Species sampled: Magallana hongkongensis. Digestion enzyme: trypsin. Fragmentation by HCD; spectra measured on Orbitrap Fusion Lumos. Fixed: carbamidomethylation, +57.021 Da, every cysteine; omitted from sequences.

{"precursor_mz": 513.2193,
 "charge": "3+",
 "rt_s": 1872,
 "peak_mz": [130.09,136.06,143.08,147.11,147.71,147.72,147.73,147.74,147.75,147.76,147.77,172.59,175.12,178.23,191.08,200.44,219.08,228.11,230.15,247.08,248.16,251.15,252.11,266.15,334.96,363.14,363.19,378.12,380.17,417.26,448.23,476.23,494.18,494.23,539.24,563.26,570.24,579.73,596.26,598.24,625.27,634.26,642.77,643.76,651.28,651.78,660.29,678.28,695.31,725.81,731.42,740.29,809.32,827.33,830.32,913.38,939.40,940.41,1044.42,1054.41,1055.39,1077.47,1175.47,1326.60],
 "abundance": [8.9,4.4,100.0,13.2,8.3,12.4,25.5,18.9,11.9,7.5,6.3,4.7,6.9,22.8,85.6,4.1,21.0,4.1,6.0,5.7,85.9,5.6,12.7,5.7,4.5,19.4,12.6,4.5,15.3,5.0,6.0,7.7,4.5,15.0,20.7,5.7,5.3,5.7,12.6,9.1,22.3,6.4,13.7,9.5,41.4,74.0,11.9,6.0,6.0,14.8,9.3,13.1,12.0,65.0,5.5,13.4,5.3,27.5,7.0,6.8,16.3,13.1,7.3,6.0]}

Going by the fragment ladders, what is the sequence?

For the precursor at m/z 513.2193 in charge state 3+, the neutral mass is 1536.636 Da.

Take water plus a proton (19.018) as the start and read the y series from the C-terminus:
y1 147.11: +128.09 = K
y2 248.16: +101.05 = T
y3 363.19: +115.03 = D
y4 494.23: +131.04 = M
y5 625.27: +131.04 = M
y6 740.29: +115.02 = D
y7 827.33: +87.04 = S
y8 940.41: +113.08 = L/I
y9 1077.47: +137.06 = H
Final y -> MH+: 460.17 = a stretch that the mass alone does not identify

b series, N-terminal residue first, counted from a proton (1.007):
b2 219.08: +218.07 = a gap, perhaps A + M(+15.99), or M + S
b 598.24: +379.16 = a stretch that the mass alone does not identify
b 913.38: +315.14 = a gap, perhaps E + W
b 1044.42: +131.04 = M
b 1175.47: +131.05 = M
How far from the last b ion to MH+ minus water? 344.16 = a stretch that the mass alone does not identify

Given the precursor mass, the b ion at 219.08 and the y ion at 1077.47 break bonds that are 242.10 apart: a gap, perhaps N + Q

Sequence with mass gaps: (218.07 Da)(242.10 Da)HLSDMMDTK. Mass does not tell L from I, so L stands for either.

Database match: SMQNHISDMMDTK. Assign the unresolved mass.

218.07 = SM (calculated 218.073)
242.10 = QN (calculated 242.102)
Peptide mass: 1536.637 Da (calculated).

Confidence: confident
Ion assignments:
y1-NH3: 130.09
y1: 147.11
a2: 191.08
b2: 219.08
y2-H2O: 230.15
int(DM): 247.08
y2: 248.16
int(HI): 251.15
int(NH): 252.11
y3: 363.19
int(DMM): 378.12
int(QNH): 380.17
y4: 494.23
y9++: 539.24
a5: 570.24
y10++: 596.26
b5: 598.24
y5: 625.27
y11-H2O++: 651.28
y11-NH3++: 651.78
y11++: 660.29
y12++: 725.81
y6: 740.29
y7-H2O: 809.32
y7: 827.33
b8: 913.38
y8: 940.41
b9: 1044.42
y9: 1077.47
b10: 1175.47